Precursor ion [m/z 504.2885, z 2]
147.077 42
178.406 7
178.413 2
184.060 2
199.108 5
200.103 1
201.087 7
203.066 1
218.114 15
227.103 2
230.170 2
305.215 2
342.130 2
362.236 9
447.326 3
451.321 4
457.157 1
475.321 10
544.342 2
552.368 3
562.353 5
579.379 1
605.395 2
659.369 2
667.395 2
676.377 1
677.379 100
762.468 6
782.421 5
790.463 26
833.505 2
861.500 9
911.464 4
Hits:
1. [TMTpro]-GISDLAQ (prob. 0.99)
Elemental formula: C37[13C]7H75N9[15N]2O15; Precursor mass error: +0.5 ppm; Matched intensity: 84%; Bond coverage: 6 of 6; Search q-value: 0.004; Measured neutral mass: 1006.562 Da; Stretches of unproven order: none
Fragment ions: {"b4": 677.38, "y1": 147.08, "b5": 790.46, "y2": 218.11, "b2": 475.32, "b1": 362.24, "b6": 861.50, "y2-17": 201.09, "a5": 762.47, "b3": 562.35, "a2": 447.33, "a6": 833.51, "tag ion": 305.22, "b4-18": 659.37, "b3-18": 544.34, "y2-18": 200.10, "internal-SD": 203.07}

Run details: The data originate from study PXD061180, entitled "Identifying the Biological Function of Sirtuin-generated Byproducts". Organism(s): Homo sapiens. The sample: strain: HCT116; material: cell lysate; extract: soluble fraction after 48-58 °C heat gradient; multiplexed treatments: water control, O-acetyl-ADP-ribose, ADP-ribose, nicotinamide, NAD, AMP (1 mM each). Proteins were cut into peptides with trypsin. Mass spectrometer Orbitrap Fusion Lumos, fragmentation HCD.